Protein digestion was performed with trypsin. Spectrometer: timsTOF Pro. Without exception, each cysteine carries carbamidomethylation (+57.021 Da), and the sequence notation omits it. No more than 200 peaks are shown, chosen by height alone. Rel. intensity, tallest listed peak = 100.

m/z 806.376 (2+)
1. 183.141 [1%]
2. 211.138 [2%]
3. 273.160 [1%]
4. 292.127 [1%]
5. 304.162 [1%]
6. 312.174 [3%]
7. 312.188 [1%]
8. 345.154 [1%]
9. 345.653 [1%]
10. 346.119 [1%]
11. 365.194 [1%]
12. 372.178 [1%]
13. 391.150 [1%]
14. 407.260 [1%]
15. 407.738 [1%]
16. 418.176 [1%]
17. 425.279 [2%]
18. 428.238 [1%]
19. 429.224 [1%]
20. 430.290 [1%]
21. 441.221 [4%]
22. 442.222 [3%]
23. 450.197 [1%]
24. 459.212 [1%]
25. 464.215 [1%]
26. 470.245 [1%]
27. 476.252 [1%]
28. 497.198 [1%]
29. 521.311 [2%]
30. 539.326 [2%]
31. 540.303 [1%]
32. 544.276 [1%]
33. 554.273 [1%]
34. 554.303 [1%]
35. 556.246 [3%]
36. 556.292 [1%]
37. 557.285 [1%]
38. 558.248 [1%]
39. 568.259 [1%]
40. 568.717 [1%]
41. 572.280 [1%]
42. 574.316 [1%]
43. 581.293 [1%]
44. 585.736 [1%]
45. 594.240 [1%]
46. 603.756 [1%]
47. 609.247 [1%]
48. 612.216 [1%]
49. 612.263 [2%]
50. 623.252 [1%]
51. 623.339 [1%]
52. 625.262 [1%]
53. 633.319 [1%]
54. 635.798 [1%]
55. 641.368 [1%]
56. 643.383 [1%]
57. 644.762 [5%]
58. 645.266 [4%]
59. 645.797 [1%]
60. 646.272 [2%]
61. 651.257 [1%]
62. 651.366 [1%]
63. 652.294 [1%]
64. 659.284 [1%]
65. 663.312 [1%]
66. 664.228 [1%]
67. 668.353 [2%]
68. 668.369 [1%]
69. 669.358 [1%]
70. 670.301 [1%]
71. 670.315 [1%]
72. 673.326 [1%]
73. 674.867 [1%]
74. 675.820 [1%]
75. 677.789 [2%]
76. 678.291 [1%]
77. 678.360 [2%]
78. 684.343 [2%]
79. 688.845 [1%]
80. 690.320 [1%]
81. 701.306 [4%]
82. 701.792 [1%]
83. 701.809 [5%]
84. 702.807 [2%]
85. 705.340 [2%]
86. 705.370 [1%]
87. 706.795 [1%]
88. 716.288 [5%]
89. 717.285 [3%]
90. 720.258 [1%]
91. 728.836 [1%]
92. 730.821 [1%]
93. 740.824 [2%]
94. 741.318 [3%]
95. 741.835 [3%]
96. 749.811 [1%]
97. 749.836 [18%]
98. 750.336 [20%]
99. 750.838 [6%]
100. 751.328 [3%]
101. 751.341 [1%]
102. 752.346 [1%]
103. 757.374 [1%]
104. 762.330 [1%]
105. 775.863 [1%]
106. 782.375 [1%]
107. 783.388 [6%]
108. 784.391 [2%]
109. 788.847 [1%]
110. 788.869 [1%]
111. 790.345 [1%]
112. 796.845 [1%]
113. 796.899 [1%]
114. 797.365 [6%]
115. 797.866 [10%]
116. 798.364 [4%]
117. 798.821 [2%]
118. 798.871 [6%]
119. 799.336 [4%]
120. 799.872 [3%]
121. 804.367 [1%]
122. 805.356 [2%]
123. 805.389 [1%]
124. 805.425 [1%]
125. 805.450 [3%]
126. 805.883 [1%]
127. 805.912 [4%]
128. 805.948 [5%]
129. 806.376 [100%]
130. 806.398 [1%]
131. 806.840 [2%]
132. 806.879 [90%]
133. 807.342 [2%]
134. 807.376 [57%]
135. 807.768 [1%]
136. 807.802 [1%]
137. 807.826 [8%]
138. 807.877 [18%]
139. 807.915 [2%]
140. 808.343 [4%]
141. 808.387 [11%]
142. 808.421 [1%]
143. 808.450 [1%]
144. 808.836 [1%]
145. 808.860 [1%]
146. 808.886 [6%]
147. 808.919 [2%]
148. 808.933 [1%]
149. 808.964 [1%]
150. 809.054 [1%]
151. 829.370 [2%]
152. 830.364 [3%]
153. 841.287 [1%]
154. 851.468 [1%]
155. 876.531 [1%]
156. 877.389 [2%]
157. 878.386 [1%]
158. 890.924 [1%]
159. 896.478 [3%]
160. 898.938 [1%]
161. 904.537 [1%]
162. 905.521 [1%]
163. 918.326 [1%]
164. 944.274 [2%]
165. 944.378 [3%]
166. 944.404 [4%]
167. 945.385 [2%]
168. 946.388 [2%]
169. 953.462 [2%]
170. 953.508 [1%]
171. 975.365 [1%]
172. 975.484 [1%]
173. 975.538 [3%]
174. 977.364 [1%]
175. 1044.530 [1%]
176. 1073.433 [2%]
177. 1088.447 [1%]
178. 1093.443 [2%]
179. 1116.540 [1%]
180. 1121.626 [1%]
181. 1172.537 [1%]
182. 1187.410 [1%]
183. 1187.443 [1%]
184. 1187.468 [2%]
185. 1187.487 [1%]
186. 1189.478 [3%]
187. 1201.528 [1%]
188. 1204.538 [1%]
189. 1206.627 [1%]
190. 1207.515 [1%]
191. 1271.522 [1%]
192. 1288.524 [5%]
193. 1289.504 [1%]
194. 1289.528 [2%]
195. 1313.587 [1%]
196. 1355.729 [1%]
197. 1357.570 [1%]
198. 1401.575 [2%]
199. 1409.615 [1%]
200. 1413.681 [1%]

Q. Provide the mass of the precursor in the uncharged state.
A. It is 1610.737 Da, since (m/z − 1.00728) × 2 gives that value.

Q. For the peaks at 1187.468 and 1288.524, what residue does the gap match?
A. The gap comes to 101.056. The residue that fits is threonine (T), residue mass 101.048.

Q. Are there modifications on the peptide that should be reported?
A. No, nothing to report.

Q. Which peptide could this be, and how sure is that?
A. LPLTNEDICDEHR
Certainty: confident

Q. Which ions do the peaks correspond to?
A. 806.38 is p 2+, 806.88 is p 2+ isotope, 807.38 is p 2+ 2nd isotope, 750.34 is y12 2+ isotope, 749.84 is y12 2+, 797.87 is p-NH3 2+, 750.84 is y12 2+ 2nd isotope, 798.87 is p-NH3 2+ 2nd isotope, 797.37 is p-H2O 2+, 783.39 is b7, 644.76 is y10 2+, 701.81 is y11 2+ isotope, 716.29 is y5, 1288.52 is y10, 645.27 is y10 2+ isotope, 798.36 is p-NH3 2+ isotope, 701.31 is y11 2+, 441.22 is y3, 312.17 is y2, 741.32 is y12-NH3 2+, 556.25 is y4, 944.38 is y7, 717.29 is y5 isotope, 896.48 is b8, 829.37 is y6, 425.28 is b4, 539.33 is b5, 740.82 is y12-H2O 2+, 1289.53 is y10 isotope, 945.39 is y7 isotope, 946.39 is y7 2nd isotope, 1187.47 is y9, 1073.43 is y8, 668.35 is b6, 784.39 is b7 isotope, 521.31 is b5-H2O, 585.74 is y9-NH3 2+, 407.26 is b4-H2O, 669.36 is b6 isotope, 594.24 is y9 2+, 751.34 is y12 2+ 3rd isotope, 670.30 is int. PLTNED

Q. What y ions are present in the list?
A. y2, y3, y4, y5, y6, y7, y8, y9, y10, y11 and y12.

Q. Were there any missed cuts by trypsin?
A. No missed sites.

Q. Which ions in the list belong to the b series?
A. b4, b5, b6, b7 and b8.

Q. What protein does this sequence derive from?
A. Uncharacterized protein (XAT740_LOCUS27535, A0A815BVB9, Adineta ricciae), residues 314 to 326 (shared; other genes: 1).